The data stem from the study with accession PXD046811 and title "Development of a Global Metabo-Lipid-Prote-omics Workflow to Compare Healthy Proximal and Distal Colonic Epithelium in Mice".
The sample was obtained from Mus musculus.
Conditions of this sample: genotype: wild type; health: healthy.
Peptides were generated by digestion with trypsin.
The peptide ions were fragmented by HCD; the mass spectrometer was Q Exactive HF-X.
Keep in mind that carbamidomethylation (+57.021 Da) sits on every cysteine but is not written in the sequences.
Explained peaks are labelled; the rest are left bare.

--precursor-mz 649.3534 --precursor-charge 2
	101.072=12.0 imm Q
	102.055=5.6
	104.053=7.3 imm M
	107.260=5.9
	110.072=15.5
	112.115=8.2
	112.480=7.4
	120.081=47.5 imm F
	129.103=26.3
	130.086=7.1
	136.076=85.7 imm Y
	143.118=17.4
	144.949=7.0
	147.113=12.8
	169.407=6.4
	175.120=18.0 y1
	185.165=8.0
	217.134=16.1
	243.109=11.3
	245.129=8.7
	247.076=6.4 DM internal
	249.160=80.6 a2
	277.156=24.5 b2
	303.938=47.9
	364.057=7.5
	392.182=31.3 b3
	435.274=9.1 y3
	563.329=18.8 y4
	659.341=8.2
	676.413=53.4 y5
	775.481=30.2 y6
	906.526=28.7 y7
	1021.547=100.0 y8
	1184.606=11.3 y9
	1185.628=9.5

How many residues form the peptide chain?
Length: 10 residues.

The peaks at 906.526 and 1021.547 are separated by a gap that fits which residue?
A residue mass of 115.027, that of aspartate (D), matches the observed gap of 115.021.

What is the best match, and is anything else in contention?
LYDMVLQFLR, probability 0.99

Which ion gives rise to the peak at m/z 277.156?
What appears at m/z 277.156 is b2, namely the first 2 residues (LY), charge 1+.

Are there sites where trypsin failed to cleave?
Zero missed sites.